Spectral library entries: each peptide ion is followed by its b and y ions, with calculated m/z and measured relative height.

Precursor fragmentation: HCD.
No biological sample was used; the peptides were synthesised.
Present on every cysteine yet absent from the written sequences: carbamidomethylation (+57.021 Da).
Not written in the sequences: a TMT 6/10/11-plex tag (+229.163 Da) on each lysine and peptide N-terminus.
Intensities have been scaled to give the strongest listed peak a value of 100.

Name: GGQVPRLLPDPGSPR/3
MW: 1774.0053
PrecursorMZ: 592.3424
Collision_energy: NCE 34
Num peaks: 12
175.119 3 y1
272.172 1 y2
412.751 3 b6^2
472.272 2 b3
513.278 65 y5
525.835 3 b8^2
571.340 5 b4
631.875 100 b10^2
708.912 1 b12^2
725.358 1 y7
752.428 2 b13^2
1107.627 1 y10

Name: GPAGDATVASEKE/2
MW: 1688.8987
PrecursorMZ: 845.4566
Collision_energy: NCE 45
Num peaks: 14
287.192 73 b1
384.244 12 b2
455.282 21 b3
505.318 36 y2
512.303 12 b4
627.330 100 b5
634.361 10 y3
698.367 31 b6
721.393 20 y4
792.430 24 y5
799.415 40 b7
898.483 15 b8
969.520 8 b9
1063.583 8 y8

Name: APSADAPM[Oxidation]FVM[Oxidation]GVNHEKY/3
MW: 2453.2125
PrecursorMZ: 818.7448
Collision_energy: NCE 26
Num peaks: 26
301.207 71 b1
403.224 18 y4^2
460.245 23 y5^2
509.780 5 y6^2
538.290 35 y7^2
539.339 32 y2
556.329 7 b4
611.808 25 y8^2
661.342 16 y9^2
668.382 30 y3
671.356 66 b5
734.876 12 y10^2
742.393 100 b6
805.441 36 y4
856.921 25 y12^2
892.439 22 y13^2
893.926 7 b15^2
919.484 43 y5
958.448 10 b16^2
986.481 14 b8
1018.552 6 y6
1075.573 23 y7
1077.514 21 y17^2
1133.550 8 b9
1222.609 17 y8
1232.618 12 b10

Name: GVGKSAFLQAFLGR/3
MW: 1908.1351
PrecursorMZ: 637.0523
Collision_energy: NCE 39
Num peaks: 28
175.119 56 y1
232.140 14 y2
287.192 19 b1
345.224 10 y3
386.260 17 b2
400.773 16 b4^2
443.282 5 b3
444.289 17 b5^2
476.274 2 y8^2
479.808 45 b6^2
492.293 12 y4
553.342 93 b7^2
563.330 21 y5
609.884 62 b8^2
673.913 94 b9^2
691.389 22 y6
709.432 100 b10^2
733.938 4 y11^2
762.448 26 y12^2
782.966 31 b11^2
804.473 18 y7
811.983 11 y13^2
839.508 10 b12^2
868.019 17 b13^2
951.541 13 y8
1022.578 6 y9
1109.610 10 y10
1218.761 2 b8